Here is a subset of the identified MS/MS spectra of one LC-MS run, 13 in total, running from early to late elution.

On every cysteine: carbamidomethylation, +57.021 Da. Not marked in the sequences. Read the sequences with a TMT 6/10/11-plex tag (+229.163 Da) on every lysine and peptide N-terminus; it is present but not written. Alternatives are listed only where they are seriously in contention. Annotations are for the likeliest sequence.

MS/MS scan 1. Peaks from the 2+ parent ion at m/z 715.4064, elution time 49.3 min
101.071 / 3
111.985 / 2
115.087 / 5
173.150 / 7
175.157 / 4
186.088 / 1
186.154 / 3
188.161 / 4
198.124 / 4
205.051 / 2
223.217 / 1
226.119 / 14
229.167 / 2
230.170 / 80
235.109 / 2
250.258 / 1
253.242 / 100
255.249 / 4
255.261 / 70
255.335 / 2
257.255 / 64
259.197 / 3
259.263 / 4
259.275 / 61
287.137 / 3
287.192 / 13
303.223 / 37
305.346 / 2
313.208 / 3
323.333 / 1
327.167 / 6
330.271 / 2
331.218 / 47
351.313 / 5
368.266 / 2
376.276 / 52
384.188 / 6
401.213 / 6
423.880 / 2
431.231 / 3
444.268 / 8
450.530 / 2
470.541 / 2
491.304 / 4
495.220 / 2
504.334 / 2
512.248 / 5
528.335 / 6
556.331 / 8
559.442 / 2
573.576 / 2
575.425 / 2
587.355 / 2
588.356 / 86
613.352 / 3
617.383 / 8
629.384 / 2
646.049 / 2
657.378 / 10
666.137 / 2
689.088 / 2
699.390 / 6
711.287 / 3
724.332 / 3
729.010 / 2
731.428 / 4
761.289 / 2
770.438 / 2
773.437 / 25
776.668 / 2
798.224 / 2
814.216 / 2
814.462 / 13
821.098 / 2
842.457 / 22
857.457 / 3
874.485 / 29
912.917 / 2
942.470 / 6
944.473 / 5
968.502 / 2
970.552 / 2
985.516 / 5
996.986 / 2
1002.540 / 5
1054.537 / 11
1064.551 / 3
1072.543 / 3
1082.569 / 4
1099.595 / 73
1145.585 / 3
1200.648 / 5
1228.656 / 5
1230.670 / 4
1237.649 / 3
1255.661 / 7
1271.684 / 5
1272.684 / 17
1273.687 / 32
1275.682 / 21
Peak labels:
m/z 376.28: y1
m/z 491.30: y2
m/z 588.36: y3
m/z 773.44: y5
m/z 874.49: y6
m/z 1002.54: y7
m/z 1099.60: y8
m/z 331.22: b1
m/z 556.33: b3
m/z 657.38: b4
m/z 842.46: b6
m/z 1054.54: b8
m/z 699.39: y4-NH3
m/z 857.46: y6-NH3
m/z 985.52: y7-NH3
m/z 1082.57: y8-NH3
m/z 303.22: a1
m/z 528.34: a3
m/z 629.38: a4
m/z 814.46: a6
m/z 287.14: int. QTG
m/z 327.17: int. PQT
m/z 384.19: int. PQTG
m/z 512.25: int. PQTGQ
m/z 101.07: imm Q
m/z 230.17: tag ion
What it could be:
1) TPQTGQPDK: very strong
Calculated monoisotopic mass: 1428.7978 Da; Share of listed intensity explained: 48%; Backbone bonds with an ion: 7 of 8; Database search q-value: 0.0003; Protein's organism: Mytilus galloprovincialis; Precursor neutral mass: 1428.798 Da

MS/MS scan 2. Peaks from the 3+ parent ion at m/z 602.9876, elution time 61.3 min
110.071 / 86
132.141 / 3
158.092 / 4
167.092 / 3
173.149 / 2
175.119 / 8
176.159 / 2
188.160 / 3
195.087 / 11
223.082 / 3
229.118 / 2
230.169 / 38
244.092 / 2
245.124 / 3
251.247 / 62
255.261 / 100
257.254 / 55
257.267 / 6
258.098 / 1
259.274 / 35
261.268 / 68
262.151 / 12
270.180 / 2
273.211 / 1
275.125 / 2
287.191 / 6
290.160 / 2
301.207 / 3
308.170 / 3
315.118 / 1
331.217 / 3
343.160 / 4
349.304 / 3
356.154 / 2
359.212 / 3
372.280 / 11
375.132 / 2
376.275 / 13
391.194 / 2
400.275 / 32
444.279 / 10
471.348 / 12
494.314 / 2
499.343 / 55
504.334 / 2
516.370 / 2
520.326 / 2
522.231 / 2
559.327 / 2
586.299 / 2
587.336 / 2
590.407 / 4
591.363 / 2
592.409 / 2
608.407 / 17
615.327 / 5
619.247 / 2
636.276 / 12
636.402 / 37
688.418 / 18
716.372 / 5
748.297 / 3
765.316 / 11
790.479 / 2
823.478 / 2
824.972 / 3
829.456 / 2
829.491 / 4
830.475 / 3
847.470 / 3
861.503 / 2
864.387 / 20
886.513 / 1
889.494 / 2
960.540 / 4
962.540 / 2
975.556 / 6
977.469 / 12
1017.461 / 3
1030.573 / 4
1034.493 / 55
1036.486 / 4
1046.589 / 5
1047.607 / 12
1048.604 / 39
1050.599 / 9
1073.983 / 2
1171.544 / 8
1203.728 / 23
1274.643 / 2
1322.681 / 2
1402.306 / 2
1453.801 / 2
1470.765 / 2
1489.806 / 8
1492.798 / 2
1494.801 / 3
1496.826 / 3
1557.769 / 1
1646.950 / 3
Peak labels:
m/z 175.12: y1
m/z 262.15: y2
m/z 391.19: y3
m/z 522.23: y4
m/z 636.28: y5
m/z 765.32: y6
m/z 864.39: y7
m/z 977.47: y8
m/z 1034.49: y9
m/z 1171.54: y10
m/z 287.19: b1
m/z 400.28: b2
m/z 499.34: b3
m/z 636.40: b4
m/z 830.48: b6
m/z 158.09: y1-NH3
m/z 245.12: y2-NH3
m/z 619.25: y5-NH3
m/z 748.30: y6-NH3
m/z 1017.46: y9-NH3
m/z 372.28: a2
m/z 471.35: a3
m/z 608.41: a4
m/z 270.18: int. GIV
m/z 308.17: int. HGI
m/z 343.16: int. VEN
m/z 375.13: int. ENM
m/z 110.07: imm H
m/z 230.17: tag ion
What it could be:
1) GLVHHGIVENMESR: very strong
Calculated monoisotopic mass: 1805.9409 Da; Share of listed intensity explained: 44%; Backbone bonds with an ion: 13 of 13; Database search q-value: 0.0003; Precursor neutral mass: 1805.941 Da

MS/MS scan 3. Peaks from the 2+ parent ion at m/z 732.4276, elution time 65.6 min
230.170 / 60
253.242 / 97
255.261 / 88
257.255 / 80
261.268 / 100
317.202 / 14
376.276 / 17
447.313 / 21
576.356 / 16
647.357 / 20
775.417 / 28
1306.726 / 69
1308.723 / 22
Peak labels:
m/z 376.28: y1
m/z 447.31: y2
m/z 576.36: y3
m/z 317.20: b1
m/z 647.36: b4
m/z 775.42: b5
m/z 230.17: tag ion
What it could be:
1) STTQQLEAK: very strong
Calculated monoisotopic mass: 1462.8397 Da; Share of listed intensity explained: 28%; Backbone bonds with an ion: 6 of 8; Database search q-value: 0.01; Protein's organism: Mytilus galloprovincialis; Precursor neutral mass: 1462.841 Da

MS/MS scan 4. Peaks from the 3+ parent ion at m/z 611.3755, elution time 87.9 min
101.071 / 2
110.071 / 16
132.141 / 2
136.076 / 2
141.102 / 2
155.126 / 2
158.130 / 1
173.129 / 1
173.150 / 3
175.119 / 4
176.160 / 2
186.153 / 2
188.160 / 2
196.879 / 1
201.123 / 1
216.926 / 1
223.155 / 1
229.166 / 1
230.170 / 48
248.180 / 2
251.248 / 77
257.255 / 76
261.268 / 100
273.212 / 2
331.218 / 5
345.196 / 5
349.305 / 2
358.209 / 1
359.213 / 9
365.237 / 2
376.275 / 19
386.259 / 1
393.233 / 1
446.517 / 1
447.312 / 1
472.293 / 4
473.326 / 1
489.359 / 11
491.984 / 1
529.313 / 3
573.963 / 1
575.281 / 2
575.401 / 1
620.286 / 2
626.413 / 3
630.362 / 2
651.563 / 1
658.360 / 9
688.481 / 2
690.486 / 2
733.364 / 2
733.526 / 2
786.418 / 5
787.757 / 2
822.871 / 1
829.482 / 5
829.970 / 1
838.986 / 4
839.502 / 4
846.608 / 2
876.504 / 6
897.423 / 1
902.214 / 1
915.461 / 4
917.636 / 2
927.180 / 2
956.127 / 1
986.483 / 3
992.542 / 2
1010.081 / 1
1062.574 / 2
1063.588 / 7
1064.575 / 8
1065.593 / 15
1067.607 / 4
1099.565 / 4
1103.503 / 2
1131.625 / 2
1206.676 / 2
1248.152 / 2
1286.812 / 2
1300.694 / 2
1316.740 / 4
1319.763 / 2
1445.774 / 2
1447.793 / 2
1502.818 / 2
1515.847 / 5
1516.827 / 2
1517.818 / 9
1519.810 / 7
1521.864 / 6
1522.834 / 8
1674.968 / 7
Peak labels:
m/z 376.28: y1
m/z 733.53: y2
m/z 846.61: y3
m/z 917.64: y4
m/z 359.21: b1
m/z 472.29: b2
m/z 529.31: b3
m/z 658.36: b4
m/z 786.42: b5
m/z 915.46: b6
m/z 986.48: b7
m/z 1099.57: b8
m/z 331.22: a1
m/z 630.36: a4
m/z 101.07: imm Q
m/z 230.17: tag ion
What it could be:
1) ELGEQEALKK: strong
Calculated monoisotopic mass: 1831.1023 Da; Share of listed intensity explained: 20%; Backbone bonds with an ion: 9 of 9; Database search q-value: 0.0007; Precursor neutral mass: 1831.105 Da

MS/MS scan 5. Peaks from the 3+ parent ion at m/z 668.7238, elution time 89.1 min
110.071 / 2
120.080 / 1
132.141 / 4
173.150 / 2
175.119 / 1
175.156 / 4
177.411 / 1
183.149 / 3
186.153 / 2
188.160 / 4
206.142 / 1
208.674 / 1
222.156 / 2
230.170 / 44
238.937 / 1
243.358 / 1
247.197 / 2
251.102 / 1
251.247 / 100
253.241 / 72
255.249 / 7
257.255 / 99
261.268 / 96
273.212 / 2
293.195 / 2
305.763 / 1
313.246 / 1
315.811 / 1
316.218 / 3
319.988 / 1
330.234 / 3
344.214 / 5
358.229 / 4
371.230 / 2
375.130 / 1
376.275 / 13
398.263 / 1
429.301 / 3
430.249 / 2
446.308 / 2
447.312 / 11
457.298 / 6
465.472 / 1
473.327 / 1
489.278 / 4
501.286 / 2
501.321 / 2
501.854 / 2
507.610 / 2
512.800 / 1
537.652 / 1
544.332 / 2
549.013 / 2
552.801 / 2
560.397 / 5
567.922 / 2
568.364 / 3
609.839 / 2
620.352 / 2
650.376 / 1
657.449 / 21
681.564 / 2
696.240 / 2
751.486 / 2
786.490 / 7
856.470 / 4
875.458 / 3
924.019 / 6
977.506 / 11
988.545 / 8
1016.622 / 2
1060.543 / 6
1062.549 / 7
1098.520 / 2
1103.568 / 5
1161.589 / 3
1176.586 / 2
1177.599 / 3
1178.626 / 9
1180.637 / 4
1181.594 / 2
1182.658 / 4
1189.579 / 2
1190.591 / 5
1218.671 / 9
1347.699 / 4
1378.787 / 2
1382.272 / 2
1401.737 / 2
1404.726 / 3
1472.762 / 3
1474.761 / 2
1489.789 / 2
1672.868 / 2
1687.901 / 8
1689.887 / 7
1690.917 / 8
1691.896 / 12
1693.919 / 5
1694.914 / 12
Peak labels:
m/z 376.28: y1
m/z 447.31: y2
m/z 560.40: y3
m/z 657.45: y4
m/z 786.49: y5
m/z 988.55: y7
m/z 1103.57: y8
m/z 344.21: b1
m/z 457.30: b2
m/z 544.33: b3
m/z 1016.62: b5
m/z 1218.67: b7
m/z 609.84: b7++
m/z 1347.70: b8
m/z 316.22: a1
m/z 429.30: a2
m/z 230.17: tag ion
What it could be:
1) NLSKDSDEPLAK: strong
Calculated monoisotopic mass: 2003.1508 Da; Share of listed intensity explained: 20%; Backbone bonds with an ion: 10 of 11; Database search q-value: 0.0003; Precursor neutral mass: 2003.150 Da

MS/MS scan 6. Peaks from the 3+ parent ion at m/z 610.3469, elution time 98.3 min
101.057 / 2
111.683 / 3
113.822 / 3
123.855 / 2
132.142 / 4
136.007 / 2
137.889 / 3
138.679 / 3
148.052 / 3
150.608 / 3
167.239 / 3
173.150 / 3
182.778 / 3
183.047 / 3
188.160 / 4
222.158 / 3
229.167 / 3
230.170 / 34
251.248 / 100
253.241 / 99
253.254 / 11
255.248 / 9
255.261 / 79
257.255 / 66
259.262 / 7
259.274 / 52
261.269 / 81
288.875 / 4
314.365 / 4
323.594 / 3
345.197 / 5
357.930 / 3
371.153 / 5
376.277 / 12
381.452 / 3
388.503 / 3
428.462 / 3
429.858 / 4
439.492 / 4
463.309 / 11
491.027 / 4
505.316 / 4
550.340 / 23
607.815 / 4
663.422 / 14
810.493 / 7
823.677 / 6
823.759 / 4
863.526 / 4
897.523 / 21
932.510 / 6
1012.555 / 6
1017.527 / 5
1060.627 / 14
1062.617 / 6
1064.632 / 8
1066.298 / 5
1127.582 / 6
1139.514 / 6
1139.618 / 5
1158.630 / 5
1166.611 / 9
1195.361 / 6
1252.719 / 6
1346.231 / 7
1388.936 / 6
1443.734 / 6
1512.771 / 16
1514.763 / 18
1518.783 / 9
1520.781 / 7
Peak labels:
m/z 376.28: y1
m/z 463.31: y2
m/z 550.34: y3
m/z 663.42: y4
m/z 810.49: y5
m/z 897.52: y6
m/z 1012.56: y7
m/z 1127.58: y8
m/z 345.20: b1
m/z 932.51: b4
m/z 1166.61: b6
m/z 230.17: tag ion
What it could be:
1) DKDDSFLSSK: strong
Calculated monoisotopic mass: 1828.0187 Da; Share of listed intensity explained: 17%; Backbone bonds with an ion: 9 of 9; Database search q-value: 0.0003; Protein's organism: Mytilus galloprovincialis; Precursor neutral mass: 1828.019 Da

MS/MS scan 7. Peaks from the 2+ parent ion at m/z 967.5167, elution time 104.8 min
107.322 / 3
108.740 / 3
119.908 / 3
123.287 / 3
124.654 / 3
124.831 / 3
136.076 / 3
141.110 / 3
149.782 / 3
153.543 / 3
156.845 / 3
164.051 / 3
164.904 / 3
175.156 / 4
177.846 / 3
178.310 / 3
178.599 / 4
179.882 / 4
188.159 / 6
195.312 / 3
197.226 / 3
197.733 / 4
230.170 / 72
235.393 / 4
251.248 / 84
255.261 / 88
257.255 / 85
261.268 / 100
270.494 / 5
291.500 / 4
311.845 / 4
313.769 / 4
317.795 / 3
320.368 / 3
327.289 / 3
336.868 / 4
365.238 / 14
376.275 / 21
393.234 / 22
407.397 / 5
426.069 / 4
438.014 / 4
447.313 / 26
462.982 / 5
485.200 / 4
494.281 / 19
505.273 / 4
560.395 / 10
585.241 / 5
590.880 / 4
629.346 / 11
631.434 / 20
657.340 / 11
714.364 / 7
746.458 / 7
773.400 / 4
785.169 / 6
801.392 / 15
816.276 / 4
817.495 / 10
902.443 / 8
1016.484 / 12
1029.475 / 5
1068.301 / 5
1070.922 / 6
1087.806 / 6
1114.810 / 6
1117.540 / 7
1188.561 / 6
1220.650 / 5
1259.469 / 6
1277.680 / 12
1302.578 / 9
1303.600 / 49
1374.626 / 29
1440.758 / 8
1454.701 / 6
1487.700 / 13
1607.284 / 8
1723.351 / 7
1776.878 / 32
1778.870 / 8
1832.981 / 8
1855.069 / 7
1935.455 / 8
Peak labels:
m/z 376.28: y1
m/z 447.31: y2
m/z 560.40: y3
m/z 631.43: y4
m/z 746.46: y5
m/z 817.50: y6
m/z 1220.65: y10
m/z 1277.68: y11
m/z 1440.76: y12
m/z 393.23: b1
m/z 494.28: b2
m/z 657.34: b3
m/z 714.36: b4
m/z 801.39: b5
m/z 902.44: b6
m/z 1016.48: b7
m/z 1117.54: b8
m/z 1188.56: b9
m/z 1303.60: b10
m/z 1374.63: b11
m/z 1487.70: b12
m/z 365.24: a1
m/z 629.35: a3
m/z 773.40: a5
m/z 136.08: imm Y
m/z 230.17: tag ion
What it could be:
1) YTYGSTNTADAIAK: very strong
Calculated monoisotopic mass: 1933.0199 Da; Share of listed intensity explained: 40%; Backbone bonds with an ion: 13 of 13; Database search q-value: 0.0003; Protein's organism: Mytilus galloprovincialis; Precursor neutral mass: 1933.019 Da

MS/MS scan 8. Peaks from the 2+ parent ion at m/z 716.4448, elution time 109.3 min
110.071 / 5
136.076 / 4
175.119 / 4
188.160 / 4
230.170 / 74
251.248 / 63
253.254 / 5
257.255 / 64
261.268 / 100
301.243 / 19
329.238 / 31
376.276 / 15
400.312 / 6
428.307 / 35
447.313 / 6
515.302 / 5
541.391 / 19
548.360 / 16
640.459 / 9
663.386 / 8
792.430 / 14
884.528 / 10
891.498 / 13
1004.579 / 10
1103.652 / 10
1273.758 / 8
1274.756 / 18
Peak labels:
m/z 376.28: y1
m/z 447.31: y2
m/z 548.36: y3
m/z 663.39: y4
m/z 792.43: y5
m/z 891.50: y6
m/z 1004.58: y7
m/z 1103.65: y8
m/z 329.24: b1
m/z 428.31: b2
m/z 541.39: b3
m/z 640.46: b4
m/z 884.53: b6
m/z 301.24: a1
m/z 400.31: a2
m/z 230.17: tag ion
What it could be:
1) VVIVEDTAK: very strong
Calculated monoisotopic mass: 1430.8750 Da; Share of listed intensity explained: 51%; Backbone bonds with an ion: 8 of 8; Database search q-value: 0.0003; Precursor neutral mass: 1430.875 Da

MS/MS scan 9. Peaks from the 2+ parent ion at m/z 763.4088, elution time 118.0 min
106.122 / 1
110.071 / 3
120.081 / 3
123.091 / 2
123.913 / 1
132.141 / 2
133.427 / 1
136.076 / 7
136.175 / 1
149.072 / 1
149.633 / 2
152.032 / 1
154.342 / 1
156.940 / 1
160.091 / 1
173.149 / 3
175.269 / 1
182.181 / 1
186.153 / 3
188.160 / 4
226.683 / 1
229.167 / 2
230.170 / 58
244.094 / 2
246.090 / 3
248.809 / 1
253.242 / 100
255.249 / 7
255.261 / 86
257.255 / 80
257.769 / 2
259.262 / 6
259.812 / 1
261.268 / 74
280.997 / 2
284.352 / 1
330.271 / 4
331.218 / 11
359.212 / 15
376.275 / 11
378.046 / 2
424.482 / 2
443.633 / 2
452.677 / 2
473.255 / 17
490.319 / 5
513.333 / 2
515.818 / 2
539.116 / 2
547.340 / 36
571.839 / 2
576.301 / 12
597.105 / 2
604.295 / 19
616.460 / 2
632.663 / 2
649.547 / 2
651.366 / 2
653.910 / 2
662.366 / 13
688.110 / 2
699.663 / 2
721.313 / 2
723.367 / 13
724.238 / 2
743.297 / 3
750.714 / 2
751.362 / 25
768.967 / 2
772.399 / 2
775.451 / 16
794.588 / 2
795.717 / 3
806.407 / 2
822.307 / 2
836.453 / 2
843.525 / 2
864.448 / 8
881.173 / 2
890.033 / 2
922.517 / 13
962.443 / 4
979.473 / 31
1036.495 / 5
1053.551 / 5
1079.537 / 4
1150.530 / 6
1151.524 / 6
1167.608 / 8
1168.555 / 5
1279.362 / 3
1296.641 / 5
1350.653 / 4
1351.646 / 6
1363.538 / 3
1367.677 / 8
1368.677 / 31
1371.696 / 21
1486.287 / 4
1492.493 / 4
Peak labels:
m/z 376.28: y1
m/z 490.32: y2
m/z 547.34: y3
m/z 662.37: y4
m/z 775.45: y5
m/z 922.52: y6
m/z 1053.55: y7
m/z 1167.61: y8
m/z 359.21: b1
m/z 473.26: b2
m/z 604.30: b3
m/z 751.36: b4
m/z 864.45: b5
m/z 979.47: b6
m/z 1036.50: b7
m/z 1150.53: b8
m/z 962.44: b6-NH3
m/z 331.22: a1
m/z 576.30: a3
m/z 723.37: a4
m/z 836.45: a5
m/z 120.08: imm F
m/z 230.17: tag ion
m/z 1151.52: b8 M+1
What it could be:
1) ENMFLDGNK: very strong
Calculated monoisotopic mass: 1524.8012 Da; Share of listed intensity explained: 38%; Backbone bonds with an ion: 8 of 8; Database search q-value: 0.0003; Protein's organism: Mytilus galloprovincialis; Precursor neutral mass: 1524.803 Da

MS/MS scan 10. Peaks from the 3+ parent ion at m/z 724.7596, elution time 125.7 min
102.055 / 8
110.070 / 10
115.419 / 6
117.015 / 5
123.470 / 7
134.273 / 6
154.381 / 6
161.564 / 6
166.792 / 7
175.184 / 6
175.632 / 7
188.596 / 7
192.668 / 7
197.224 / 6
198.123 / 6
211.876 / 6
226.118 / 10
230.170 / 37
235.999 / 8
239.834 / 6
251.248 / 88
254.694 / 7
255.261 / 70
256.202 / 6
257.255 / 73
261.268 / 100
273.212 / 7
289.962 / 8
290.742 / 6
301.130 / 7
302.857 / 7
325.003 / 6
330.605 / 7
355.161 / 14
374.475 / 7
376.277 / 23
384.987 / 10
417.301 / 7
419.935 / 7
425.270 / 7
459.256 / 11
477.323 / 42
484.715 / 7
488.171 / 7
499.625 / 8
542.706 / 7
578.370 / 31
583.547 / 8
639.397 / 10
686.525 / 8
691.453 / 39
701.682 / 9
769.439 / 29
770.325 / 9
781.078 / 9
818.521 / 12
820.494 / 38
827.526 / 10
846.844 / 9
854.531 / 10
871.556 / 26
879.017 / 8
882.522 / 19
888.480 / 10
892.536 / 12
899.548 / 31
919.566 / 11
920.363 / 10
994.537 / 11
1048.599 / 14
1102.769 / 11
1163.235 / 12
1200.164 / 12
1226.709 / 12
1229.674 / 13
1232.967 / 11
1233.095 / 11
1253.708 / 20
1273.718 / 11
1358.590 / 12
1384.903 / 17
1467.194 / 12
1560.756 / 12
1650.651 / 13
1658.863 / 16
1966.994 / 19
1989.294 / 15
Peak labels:
m/z 376.28: y1
m/z 477.32: y2
m/z 578.37: y3
m/z 691.45: y4
m/z 820.49: y5
m/z 919.57: y6
m/z 1048.60: y7
m/z 1273.72: y9
m/z 899.55: b6
m/z 1253.71: b9
m/z 769.44: b5-NH3
m/z 882.52: b6-NH3
m/z 273.21: a1
m/z 871.56: a6
m/z 355.16: int. PQE
m/z 102.06: imm E
m/z 230.17: tag ion
What it could be:
1) ALRDTLPQEVELTTK: very strong
Calculated monoisotopic mass: 2171.2567 Da; Share of listed intensity explained: 30%; Backbone bonds with an ion: 8 of 14; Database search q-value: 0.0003; Protein's organism: Mytilus galloprovincialis; Precursor neutral mass: 2171.257 Da

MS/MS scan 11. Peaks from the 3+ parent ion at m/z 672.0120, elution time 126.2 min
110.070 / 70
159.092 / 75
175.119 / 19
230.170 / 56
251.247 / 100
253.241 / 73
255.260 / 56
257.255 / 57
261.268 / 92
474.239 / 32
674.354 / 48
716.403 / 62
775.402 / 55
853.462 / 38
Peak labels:
m/z 175.12: y1
m/z 716.40: y6
m/z 853.46: y7
m/z 474.24: b2
m/z 674.35: b4
m/z 775.40: b5
m/z 110.07: imm H
m/z 159.09: imm W
m/z 230.17: tag ion
What it could be:
1) DELSTWAEHNVINTR: strong
Calculated monoisotopic mass: 2013.0119 Da; Share of listed intensity explained: 55%; Backbone bonds with an ion: 6 of 14; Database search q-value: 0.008; Protein's organism: Mytilus galloprovincialis; Precursor neutral mass: 2013.014 Da

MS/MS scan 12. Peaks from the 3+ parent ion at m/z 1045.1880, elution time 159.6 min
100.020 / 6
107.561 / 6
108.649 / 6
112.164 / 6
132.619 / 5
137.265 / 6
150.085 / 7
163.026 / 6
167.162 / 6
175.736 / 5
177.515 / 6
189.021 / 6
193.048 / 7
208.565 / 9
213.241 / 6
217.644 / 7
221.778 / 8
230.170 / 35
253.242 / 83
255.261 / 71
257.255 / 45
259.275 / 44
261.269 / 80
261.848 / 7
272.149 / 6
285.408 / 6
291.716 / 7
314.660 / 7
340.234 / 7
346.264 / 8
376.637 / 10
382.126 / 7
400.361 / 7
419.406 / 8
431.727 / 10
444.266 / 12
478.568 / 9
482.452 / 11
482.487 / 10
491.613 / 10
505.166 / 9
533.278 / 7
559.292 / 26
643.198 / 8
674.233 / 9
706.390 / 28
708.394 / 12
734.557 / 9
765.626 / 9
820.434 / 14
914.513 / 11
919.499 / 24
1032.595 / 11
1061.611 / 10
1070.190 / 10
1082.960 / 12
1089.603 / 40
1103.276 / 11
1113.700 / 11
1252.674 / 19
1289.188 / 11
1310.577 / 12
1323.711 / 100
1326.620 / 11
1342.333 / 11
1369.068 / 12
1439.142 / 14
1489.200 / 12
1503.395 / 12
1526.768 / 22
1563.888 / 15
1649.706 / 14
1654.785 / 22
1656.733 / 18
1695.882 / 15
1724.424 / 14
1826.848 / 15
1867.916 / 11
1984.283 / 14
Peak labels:
m/z 706.39: y6
m/z 820.43: y7
m/z 919.50: y8
m/z 1032.60: y9
m/z 1089.60: y10
m/z 1252.67: y11
m/z 1323.71: y12
m/z 1654.79: y15
m/z 1826.85: y17
m/z 444.27: b2
m/z 559.29: b3
m/z 230.17: tag ion
What it could be:
1) VDDNKNYGDESDAYGLVNPSIFSR: strong
Calculated monoisotopic mass: 3132.5406 Da; Share of listed intensity explained: 28%; Backbone bonds with an ion: 11 of 23; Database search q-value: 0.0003; Precursor neutral mass: 3132.542 Da

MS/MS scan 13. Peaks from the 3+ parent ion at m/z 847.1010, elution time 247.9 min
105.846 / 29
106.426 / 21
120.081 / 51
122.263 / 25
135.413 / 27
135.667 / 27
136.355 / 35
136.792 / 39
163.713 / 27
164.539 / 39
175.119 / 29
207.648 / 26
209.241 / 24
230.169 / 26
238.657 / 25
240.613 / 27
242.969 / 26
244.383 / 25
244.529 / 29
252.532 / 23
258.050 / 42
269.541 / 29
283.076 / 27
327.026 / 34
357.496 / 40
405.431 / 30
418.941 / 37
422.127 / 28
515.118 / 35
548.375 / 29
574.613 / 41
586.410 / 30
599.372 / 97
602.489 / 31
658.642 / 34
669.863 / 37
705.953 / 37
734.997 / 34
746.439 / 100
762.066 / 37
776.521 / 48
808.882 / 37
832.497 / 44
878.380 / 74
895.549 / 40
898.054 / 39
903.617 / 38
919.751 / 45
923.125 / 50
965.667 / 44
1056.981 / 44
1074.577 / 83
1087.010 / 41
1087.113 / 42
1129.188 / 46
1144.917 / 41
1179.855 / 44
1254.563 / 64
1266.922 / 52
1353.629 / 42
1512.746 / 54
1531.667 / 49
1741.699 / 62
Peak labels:
m/z 175.12: y1
m/z 878.38: y8
m/z 599.37: b3
m/z 746.44: b4
m/z 1074.58: b7
m/z 120.08: imm F
m/z 230.17: tag ion
What it could be:
1) QIQFVNDIVDFLDVGSDETR: strong
Calculated monoisotopic mass: 2538.2805 Da; Share of listed intensity explained: 18%; Backbone bonds with an ion: 5 of 19; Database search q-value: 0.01; Protein's organism: Mytilus galloprovincialis; Precursor neutral mass: 2538.281 Da

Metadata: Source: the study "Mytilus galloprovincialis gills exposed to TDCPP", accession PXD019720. The biological source of the sample is Mytilus galloprovincialis. Recorded for this sample: run type: fraction series; material: gills; mixed conditions: control, solvent control (acetone) and TDCPP 10 µg/L at 7 and 28 days; extract: high pH reversed-phase peptide fraction; fraction: fraction 4. enzyme=trypsin. Instrument of acquisition: LTQ Orbitrap Elite.